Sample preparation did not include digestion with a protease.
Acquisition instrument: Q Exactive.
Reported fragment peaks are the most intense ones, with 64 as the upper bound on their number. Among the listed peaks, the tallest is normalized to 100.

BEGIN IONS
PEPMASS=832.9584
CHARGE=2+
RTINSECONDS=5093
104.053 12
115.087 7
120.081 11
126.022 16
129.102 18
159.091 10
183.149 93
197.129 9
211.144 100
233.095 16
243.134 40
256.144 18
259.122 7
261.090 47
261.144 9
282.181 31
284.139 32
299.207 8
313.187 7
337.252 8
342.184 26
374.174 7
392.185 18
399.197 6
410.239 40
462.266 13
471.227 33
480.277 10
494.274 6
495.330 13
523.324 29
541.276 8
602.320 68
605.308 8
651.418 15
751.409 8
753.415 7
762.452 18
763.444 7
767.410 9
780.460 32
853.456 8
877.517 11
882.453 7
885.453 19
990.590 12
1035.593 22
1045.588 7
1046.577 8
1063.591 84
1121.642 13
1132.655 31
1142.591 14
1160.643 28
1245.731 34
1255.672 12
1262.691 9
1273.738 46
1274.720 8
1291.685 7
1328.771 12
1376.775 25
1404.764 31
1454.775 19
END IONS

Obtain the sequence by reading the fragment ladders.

The neutral mass calculated from the precursor m/z 832.9584 and charge 2+ is 1663.902 Da.

Start at 19.018 (water plus a proton) and follow the y series from the C-terminus:
y2 261.144: +242.126 = a mass that would fit E + L/I, or K + N
y3 392.185: +131.041 = M
y5 602.320: +210.135 = a mass that would fit L/I + P
y7 885.453: +283.133 = a mass that would fit P + W
y9 1142.591: +257.138 = a mass that would fit E + K, or R + T
y10 1255.672: +113.081 = L/I
y12 1454.775: +199.103 = a mass that would fit A + Q
Last y -> MH+ (whole peptide): 210.13 = a mass that would fit L/I + P

b series | from N-terminus | start H+ (1.007):
b2 211.144: +210.137 = a mass that would fit L/I + P
b3 282.181: +71.037 = A
b4 410.239: +128.058 = Q
b5 523.324: +113.085 = L/I
b6 651.418: +128.094 = K
b7 780.460: +129.042 = E
b8 877.517: +97.057 = P
b9 1063.591: +186.074 = W
b10 1160.643: +97.052 = P
b11 1273.738: +113.095 = L/I
b12 1404.764: +131.026 = M
Last b ion to whole peptide (MH+, less water): 242.13 = a mass that would fit E + L/I, or K + N

Putting the steps together: [gap 210.137]AQLKEPWPLM[gap 242.126]. This is not a full sequence. Read L as L or I.

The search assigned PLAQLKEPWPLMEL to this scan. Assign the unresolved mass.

Gap 210.137 -> PL (210.137)
Gap 242.126 -> EL (242.127)
Whole peptide: calculated 1663.901 Da, measured 1663.902.

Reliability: 99%
Peak identities: 261.144 -> y2 +EL | 392.185 -> y3 +M | 602.320 -> y5 +PL | 885.453 -> y7 +PW | 1142.591 -> y9 +KE | 1255.672 -> y10 +L | 1454.775 -> y12 +AQ | 211.144 -> b2 +PL | 282.181 -> b3 +A | 410.239 -> b4 +Q | 523.324 -> b5 +L | 651.418 -> b6 +K | 780.460 -> b7 +E | 877.517 -> b8 +P | 1063.591 -> b9 +W | 1160.643 -> b10 +P | 1273.738 -> b11 +L | 1404.764 -> b12 +M | 767.410 -> b13^2+ +E | 243.134 -> y2-18 | 374.174 -> y3-18 | 762.452 -> b7-18 | 1045.588 -> b9-18 | 183.149 -> a2 | 495.330 -> a5 | 1035.593 -> a9 | 1132.655 -> a10 | 1245.731 -> a11 | 1376.775 -> a12 | 233.095 -> internal ME-28 | 256.144 -> internal PW-28 | 261.090 -> internal ME | 284.139 -> internal PW | 313.187 -> internal LAQ | 342.184 -> internal PLM | 471.227 -> internal PLME | 494.274 -> internal PWPL | 541.276 -> internal KEPW | 104.053 -> immonium M | 159.091 -> immonium W